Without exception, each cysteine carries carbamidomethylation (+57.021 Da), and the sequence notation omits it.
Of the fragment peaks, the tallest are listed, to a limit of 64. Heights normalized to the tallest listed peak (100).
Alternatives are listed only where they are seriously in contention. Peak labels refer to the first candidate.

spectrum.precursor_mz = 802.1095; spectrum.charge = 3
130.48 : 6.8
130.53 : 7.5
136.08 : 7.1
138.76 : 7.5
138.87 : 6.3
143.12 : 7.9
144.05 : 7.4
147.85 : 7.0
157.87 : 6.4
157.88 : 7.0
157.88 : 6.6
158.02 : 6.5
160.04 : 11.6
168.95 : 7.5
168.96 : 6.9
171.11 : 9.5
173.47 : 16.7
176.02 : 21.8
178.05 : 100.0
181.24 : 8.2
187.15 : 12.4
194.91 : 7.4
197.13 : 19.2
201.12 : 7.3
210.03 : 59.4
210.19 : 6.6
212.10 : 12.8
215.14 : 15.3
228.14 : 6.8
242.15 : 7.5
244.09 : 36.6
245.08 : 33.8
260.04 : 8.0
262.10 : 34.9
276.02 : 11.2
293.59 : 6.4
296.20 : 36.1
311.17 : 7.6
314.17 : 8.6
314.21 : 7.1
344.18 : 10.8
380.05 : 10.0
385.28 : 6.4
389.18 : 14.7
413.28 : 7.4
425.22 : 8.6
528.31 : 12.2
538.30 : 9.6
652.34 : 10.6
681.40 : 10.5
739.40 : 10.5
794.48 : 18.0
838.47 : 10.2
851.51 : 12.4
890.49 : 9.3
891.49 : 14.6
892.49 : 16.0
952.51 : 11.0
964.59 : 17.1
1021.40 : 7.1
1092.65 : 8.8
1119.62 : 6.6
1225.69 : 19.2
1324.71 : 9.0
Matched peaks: a2 187.15, b2-H2O 197.13, b2 215.14, y2-H2O 244.09, y2-NH3 245.08, y2 262.10, b3-H2O 296.20, int. PNV 311.17, int. VVD 314.17, b3 314.21, a4 385.28, b4 413.28, int. PNVN 425.22, b5 528.31, int. PNVNL 538.30, int. PNVNLN 652.34, int. PNLKEV 681.40, b7 739.40, b8 838.47, y16 2+ 890.49, b9 952.51, y11 1225.69
Call: ITVVDPNVNLNPNLKEVIGLQD (0.90)
Monoisotopic mass: 2403.3009 Da | Matched intensity: 38% | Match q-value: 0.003 | Protein match: S-layer protein (KsCSTR_09970, A0A6G7GLF5) | Cleavage: one end was not made by the enzyme | Order taken from the database: I1-T2, L10-N11, P12-L20, Q21-D22

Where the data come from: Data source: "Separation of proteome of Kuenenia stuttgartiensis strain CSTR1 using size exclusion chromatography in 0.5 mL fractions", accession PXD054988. The sample is from Candidatus Kuenenia stuttgartensis. Experimental condition: run type: fraction series; strain: CSTR1; material: cell extract; extract: size exclusion fraction F4 (0.5 mL); fraction: F4. The protease used was trypsin. Instrument: Orbitrap Fusion (fragmentation by HCD).